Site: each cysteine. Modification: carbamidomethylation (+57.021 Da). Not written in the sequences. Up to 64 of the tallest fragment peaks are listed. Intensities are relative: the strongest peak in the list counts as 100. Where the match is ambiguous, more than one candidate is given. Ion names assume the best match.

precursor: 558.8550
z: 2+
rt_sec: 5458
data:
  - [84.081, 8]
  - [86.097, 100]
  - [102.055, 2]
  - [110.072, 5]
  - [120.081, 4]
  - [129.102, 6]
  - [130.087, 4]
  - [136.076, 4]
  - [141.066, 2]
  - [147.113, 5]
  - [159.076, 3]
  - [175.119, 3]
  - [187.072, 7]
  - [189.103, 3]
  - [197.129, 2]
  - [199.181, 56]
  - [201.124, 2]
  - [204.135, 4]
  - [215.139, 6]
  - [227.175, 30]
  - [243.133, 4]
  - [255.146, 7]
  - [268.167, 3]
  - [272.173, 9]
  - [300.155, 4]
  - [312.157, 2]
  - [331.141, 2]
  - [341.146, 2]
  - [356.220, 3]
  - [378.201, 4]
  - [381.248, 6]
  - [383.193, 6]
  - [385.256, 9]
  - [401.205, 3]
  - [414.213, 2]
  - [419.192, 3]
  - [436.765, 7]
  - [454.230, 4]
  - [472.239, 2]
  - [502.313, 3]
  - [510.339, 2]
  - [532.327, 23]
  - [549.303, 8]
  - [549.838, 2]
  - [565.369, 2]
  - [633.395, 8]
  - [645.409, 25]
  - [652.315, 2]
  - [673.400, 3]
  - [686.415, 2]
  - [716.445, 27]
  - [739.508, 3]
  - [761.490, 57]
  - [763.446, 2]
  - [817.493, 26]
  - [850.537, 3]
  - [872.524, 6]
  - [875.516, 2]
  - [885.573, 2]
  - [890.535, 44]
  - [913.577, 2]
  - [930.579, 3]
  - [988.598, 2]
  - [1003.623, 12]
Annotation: no ion series assigned
Best match: no confident match
Measured neutral mass: 1115.695 Da

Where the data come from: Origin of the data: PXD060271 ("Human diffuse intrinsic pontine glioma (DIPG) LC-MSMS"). The material is from Homo sapiens. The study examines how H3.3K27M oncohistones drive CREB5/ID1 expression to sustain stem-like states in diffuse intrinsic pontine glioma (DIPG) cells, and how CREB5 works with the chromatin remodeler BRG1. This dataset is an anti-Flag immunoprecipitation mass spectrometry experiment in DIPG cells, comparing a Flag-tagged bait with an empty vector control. Conditions of this sample: material: cells; extract: anti-Flag immunoprecipitation. For digestion, trypsin was used. MS instrument: Q Exactive HF | fragmentation: HCD.